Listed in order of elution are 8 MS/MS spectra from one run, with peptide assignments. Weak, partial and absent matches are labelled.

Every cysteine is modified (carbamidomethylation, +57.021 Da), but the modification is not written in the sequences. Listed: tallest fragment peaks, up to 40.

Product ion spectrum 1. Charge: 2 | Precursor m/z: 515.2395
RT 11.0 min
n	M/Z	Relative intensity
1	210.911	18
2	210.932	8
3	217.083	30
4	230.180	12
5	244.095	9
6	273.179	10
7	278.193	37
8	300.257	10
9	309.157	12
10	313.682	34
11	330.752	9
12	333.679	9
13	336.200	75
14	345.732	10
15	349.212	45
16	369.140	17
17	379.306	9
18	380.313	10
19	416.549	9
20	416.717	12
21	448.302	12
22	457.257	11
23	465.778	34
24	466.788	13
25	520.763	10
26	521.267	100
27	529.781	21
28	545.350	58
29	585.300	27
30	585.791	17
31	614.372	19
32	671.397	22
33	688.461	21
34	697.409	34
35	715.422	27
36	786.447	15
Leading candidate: SETS(+79.97)PVAPR(+6.02) - highly likely, 95%; alternatively SET(+79.97)SPVAPR(+6.02) - less likely, 5%
Same sequence; the site is what is uncertain.
Marked peaks for the first candidate:
217.083  b2
273.179  y5^2+
278.193  y2
448.302  y4
545.350  y5
614.372  y6-98
715.422  y7-98

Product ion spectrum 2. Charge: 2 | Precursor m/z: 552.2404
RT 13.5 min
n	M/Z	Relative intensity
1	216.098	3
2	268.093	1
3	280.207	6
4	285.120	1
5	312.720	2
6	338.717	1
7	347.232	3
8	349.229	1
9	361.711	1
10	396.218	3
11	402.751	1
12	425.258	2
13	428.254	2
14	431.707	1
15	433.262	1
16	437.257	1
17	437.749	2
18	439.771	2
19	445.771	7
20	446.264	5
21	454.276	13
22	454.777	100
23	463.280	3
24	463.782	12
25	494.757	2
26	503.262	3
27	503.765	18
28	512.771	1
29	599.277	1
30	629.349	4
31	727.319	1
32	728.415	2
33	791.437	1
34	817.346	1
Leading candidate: SGAASMPSS(+79.97)PK(+4.03) - less likely, 25%; alternatively SGAASMPS(+79.97)SPK(+4.03) - less likely, 10%
Same sequence; the site is what is uncertain.
Marked peaks for the first candidate:
216.098  b3
503.262  precursor-98^2+
599.277  y5
817.346  y7

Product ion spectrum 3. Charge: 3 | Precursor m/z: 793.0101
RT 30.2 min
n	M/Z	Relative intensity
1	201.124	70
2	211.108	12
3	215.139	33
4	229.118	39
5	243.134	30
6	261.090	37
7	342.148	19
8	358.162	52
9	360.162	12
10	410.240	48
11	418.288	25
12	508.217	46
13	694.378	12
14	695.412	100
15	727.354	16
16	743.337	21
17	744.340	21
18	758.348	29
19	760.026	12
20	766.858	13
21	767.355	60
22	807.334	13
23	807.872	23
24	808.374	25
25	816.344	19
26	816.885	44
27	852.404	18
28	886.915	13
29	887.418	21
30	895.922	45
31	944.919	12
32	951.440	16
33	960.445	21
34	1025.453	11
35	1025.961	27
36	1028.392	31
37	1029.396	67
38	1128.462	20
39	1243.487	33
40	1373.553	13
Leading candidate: EVM(+15.99)ESAVGNSSGSGQNEES(+79.97)PRK isolated at M+2 - less likely, 35%; alternatively EVM(+15.99)ES(+79.97)AVGNSSGSGQNEESPRK isolated at M+2 - less likely, 15%
Same sequence; the site is what is uncertain.
Marked peaks for the first candidate:
201.124  a2
211.108  b2-18
229.118  b2
758.348  y15-98^2+
807.334  y15^2+
807.872  y16-98^2+
808.374  y16-98^2+ iso1
886.915  y18-98^2+
887.418  y18-98^2+ iso1
951.440  y19-98^2+

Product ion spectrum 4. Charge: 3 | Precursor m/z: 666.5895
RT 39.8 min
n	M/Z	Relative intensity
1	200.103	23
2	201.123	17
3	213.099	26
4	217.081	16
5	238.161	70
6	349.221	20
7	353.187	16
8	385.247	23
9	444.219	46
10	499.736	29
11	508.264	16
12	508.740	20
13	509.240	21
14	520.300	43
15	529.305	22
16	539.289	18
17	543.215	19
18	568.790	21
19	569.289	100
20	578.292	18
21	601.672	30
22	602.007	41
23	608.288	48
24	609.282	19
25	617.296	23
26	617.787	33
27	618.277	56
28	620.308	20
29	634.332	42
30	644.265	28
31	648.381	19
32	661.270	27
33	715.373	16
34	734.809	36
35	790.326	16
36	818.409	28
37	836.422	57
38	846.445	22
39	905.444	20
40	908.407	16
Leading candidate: AGSSEFDS(+79.97)EHNLTSNEGH - more likely than not, 70%; alternatively AGSSEFDSEHNLT(+79.97)SNEGH - less likely, 15%
Same sequence; the site is what is uncertain.
Marked peaks for the first candidate:
213.099  y2
543.215  y5
644.265  y6
661.270  y12-98^2+
734.809  y13-98^2+

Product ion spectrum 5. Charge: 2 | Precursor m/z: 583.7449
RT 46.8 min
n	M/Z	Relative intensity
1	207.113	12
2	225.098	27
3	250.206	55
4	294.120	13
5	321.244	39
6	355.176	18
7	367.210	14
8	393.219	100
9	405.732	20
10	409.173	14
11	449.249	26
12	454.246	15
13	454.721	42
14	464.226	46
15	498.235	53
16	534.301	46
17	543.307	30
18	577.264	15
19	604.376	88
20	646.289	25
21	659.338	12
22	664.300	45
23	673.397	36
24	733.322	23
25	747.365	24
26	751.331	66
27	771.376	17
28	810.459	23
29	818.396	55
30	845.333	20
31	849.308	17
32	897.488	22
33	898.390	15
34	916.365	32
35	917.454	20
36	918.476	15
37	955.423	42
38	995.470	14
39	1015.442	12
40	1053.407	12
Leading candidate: LGFSSS(+79.97)DPDR(+6.02) - highly likely, 85%; alternatively LGFSS(+79.97)SDPDR(+6.02) - less likely, 10%
Same sequence; the site is what is uncertain.
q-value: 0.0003
Marked peaks for the first candidate:
393.219  y3
577.264  y5-98
664.300  y6-98
751.331  y7-98
849.308  y7
898.390  y8-98
955.423  y9-98
1053.407  y9

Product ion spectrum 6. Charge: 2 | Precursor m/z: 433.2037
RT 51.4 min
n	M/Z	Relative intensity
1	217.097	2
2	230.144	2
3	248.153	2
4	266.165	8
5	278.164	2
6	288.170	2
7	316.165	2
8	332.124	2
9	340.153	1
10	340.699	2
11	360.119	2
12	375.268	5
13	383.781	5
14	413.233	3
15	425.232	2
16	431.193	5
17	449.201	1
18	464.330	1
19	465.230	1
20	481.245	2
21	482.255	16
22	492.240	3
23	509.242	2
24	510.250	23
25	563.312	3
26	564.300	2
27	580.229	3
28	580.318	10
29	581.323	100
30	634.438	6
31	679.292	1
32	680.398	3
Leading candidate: SVVS(+79.97)FDK(+4.03) - almost certain, 99%
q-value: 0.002
Marked peaks:
248.153  y2-18
266.165  y2
340.153  y5^2+
340.699  y6-98^2+
413.233  y3
482.255  y4-98
580.229  y4
581.323  y5-98

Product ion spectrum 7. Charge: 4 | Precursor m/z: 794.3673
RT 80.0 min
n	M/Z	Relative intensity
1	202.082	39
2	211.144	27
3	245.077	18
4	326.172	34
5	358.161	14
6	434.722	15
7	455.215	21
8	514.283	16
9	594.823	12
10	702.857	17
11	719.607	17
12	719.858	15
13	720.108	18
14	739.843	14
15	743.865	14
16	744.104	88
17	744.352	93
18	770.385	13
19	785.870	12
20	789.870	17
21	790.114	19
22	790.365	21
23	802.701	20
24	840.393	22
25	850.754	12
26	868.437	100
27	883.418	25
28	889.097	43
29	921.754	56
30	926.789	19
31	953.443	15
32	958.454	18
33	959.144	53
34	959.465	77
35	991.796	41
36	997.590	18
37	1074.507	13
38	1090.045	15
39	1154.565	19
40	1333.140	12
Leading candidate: NSPLDELEEGEIR(+6.02)S(+79.97)DSETSK(+4.03)PQESFEK(+4.03) - more likely than not, 80%; alternatively NSPLDELEEGEIR(+6.02)SDS(+79.97)ETSK(+4.03)PQESFEK(+4.03) - less likely, 10%
Same sequence; the site is what is uncertain.
Marked peaks for the first candidate:
202.082  b2
211.144  int PL
245.077  int DE
326.172  int PLD
358.161  int LDE
434.722  y7^2+
455.215  int PLDE
514.283  y4
594.823  y10^2+
702.857  y12^2+
744.104  y25^4+
744.352  y25^4+ iso1
789.870  precursor-18^4+
790.114  precursor-17^4+
790.365  precursor-17^4+ iso1
802.701  y20^3+
840.393  y21^3+
868.437  y7
883.418  y22^3+
921.754  y23^3+
991.796  y25^3+
1074.507  y18^2+
1090.045  y19-98^2+
1154.565  y20-98^2+
1333.140  y23-98^2+

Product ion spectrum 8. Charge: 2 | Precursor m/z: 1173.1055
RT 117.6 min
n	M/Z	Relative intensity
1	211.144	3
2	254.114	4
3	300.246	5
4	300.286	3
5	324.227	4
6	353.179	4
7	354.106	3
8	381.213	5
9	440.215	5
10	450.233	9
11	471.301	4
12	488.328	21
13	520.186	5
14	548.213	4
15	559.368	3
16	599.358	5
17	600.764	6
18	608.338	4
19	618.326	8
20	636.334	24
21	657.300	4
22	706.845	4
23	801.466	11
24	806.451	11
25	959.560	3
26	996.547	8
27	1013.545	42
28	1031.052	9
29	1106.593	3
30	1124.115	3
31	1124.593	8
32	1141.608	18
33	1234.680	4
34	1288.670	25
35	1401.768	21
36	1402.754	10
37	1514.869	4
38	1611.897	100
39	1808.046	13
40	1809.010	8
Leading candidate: SVS(+79.97)PSPVPLLFQPDQNAPPIR(+6.02) - more likely than not, 80%; alternatively S(+79.97)VSPSPVPLLFQPDQNAPPIR(+6.02) - less likely, 15%
Same sequence; the site is what is uncertain.
Marked peaks for the first candidate:
211.144  int PL
324.227  int PLL
353.179  b4-98
354.106  b3
381.213  int PSPV
440.215  b5-98
471.301  y4-17
488.328  y4
520.186  b5-18
559.368  y5
599.358  int PLLFQ
636.334  b7-98
801.466  y7
806.451  y14^2+
959.560  b10-98
996.547  y18^2+
1013.545  y9
1031.052  y19-98^2+
1124.115  precursor-98^2+
1124.593  y10-17
1141.608  y10
1234.680  b12-98
1288.670  y11
1401.768  y12
1611.897  y14

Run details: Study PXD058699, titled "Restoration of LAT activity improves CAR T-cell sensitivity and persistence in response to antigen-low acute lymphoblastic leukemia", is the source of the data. This sample is of Homo sapiens origin. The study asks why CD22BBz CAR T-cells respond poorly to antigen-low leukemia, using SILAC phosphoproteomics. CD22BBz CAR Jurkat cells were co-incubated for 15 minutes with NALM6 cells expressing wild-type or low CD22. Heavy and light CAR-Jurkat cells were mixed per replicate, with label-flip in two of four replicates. The sample: strain: Jurkat (CD22BBz CAR clone) co-incubated with NALM6; material: cells; time: 15 min co-incubation; extract: phosphopeptides (TiO2 and Fe-NTA enrichment); fraction: high pH fraction 5. The digestion used trypsin. Instrument: Q Exactive HF-X, HCD.